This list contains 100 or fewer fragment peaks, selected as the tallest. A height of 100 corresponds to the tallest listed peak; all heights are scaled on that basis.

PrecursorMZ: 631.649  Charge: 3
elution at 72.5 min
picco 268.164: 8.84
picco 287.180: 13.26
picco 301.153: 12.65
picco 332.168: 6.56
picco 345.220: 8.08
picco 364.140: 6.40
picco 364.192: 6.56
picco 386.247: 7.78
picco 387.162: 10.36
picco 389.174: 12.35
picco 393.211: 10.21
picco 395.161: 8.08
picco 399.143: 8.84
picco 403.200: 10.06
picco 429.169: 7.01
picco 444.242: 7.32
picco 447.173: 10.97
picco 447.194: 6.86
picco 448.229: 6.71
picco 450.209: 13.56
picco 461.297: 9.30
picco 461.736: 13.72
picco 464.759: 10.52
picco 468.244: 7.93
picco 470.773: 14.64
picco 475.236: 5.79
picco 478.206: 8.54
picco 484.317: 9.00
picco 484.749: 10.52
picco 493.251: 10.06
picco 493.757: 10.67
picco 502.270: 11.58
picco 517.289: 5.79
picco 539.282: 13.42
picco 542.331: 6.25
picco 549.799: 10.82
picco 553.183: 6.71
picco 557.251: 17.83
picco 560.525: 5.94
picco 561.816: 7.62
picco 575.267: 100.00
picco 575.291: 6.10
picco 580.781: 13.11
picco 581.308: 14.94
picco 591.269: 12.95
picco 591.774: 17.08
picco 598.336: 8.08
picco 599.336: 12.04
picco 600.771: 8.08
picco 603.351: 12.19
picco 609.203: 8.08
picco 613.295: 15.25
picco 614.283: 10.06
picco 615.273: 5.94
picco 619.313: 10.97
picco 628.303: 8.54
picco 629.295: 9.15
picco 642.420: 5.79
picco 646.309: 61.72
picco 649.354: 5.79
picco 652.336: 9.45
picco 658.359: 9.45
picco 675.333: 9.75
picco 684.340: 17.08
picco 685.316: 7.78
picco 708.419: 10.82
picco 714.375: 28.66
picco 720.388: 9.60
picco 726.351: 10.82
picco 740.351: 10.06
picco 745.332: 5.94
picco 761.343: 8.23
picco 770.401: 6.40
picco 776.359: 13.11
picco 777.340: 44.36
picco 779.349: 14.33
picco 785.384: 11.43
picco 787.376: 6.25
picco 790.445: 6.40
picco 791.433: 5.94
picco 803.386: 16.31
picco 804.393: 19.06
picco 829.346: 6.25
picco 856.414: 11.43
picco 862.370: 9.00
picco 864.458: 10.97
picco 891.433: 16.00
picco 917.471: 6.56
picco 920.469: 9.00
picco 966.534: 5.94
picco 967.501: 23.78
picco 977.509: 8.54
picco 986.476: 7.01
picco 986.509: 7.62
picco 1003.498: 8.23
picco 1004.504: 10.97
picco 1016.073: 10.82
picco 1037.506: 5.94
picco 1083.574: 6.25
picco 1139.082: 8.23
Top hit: QPLEYATISIMAPN[Deamidated]DTK (confidence 0.85)
Formula: C83H133N19O29S | Calculated monoisotopic mass: 1891.9237 Da | Share of listed intensity explained: 32% | Backbone bonds with an ion: 7 of 16 | Order not shown by the fragments: Q1-E4, Y5-T7, I8-S9, N14-K17
Peak assignments: 389.174 is y7^2; 403.200 is internal SIMA; 468.244 is b4; 478.206 is y4; 557.251 is y5-H2O; 575.267 is y5; 613.295 is b5-H2O; 614.283 is b5-NH3; 628.303 is y6-H2O; 646.309 is y6; 675.333 is internal PLEYAT; 684.340 is b6-H2O; 685.316 is b6-NH3; 777.340 is y7; 785.384 is b7-H2O; 803.386 is b7; 986.476 is b9-NH3; 1003.498 is b9

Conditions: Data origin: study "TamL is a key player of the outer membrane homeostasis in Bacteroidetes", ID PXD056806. The sample is from Flavobacterium johnsoniae. Recorded for this sample: medium: CYE medium. Peptides were generated by digestion with trypsin. Measured on timsTOF Pro.